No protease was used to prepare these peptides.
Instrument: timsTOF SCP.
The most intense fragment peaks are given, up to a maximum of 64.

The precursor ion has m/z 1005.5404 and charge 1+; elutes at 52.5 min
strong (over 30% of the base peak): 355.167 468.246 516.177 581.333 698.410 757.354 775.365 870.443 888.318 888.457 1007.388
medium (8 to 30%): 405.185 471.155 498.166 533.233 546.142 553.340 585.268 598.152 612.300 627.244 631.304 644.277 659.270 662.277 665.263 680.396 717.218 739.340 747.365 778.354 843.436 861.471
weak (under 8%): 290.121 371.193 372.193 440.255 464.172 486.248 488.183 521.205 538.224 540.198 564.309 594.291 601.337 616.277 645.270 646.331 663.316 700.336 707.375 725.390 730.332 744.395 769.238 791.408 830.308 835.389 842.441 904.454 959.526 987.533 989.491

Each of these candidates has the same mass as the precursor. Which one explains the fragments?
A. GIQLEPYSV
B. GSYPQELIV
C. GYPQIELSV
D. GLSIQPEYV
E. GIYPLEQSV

B; GSYPQELIV. Per candidate, the matched b and y ions number 4 for A, 7 for B, 1 for C, 3 for D and 2 for E.

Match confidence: secure, 99%
Peak annotations: 355.167 int. PQE; 371.193 int. QEL; 405.185 b4; 468.246 int. PQEL; 533.233 b5; 581.333 int. PQELI; 644.277 b6-H2O; 645.270 b6-H2O isotope; 662.277 b6; 680.396 y6-H2O; 698.410 y6; 747.365 a7; 757.354 b7-H2O; 775.365 b7; 861.471 y7; 870.443 b8-H2O; 888.457 b8; 987.533 p-H2O